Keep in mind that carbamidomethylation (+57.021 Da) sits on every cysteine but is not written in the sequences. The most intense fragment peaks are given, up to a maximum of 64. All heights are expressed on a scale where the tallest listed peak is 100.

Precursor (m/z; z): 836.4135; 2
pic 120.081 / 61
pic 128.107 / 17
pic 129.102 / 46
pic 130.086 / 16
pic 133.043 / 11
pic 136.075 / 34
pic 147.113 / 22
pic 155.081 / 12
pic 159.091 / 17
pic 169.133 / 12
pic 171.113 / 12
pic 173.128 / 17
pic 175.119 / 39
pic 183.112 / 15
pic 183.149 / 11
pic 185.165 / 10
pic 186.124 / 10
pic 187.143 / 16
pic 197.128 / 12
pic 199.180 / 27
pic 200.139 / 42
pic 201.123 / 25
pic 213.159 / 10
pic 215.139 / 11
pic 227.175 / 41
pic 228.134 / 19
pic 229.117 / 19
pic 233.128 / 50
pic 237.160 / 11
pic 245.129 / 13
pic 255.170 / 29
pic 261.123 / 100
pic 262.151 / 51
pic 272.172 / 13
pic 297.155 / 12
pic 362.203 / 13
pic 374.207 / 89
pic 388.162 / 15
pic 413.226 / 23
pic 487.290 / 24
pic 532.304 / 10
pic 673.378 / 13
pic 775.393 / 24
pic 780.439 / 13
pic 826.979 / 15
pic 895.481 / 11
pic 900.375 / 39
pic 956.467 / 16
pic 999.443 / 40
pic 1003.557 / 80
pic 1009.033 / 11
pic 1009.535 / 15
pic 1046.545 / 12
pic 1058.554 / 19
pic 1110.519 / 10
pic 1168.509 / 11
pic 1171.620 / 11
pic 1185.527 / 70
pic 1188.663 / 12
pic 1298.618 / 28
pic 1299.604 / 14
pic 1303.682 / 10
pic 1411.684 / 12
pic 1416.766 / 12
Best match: [Delta:H(2)C(2)]-SFLIWVNEEDHTR (65%)
Neutral mass: 1670.812 Da
Ion assignments: {"261.123": "b(2)", "374.207": "b(3)", "1185.527": "y(9)", "120.081": "immonium F", "233.128": "a(2)", "227.175": "int. LI", "999.443": "y(8)", "900.375": "y(7)", "175.119": "y(1)", "1298.618": "y(10)", "199.180": "int. LI-CO", "487.290": "b(4)", "413.226": "y(3)", "159.091": "immonium W", "673.378": "b(5)", "1411.684": "y(11)", "1168.509": "y(9)-NH3"}

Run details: The sample was sourced from Mus musculus. Recorded for this sample: strain: C57BL/6; material: jejunum enterocytes. Protein cleavage by trypsin. Acquired with HCD fragmentation.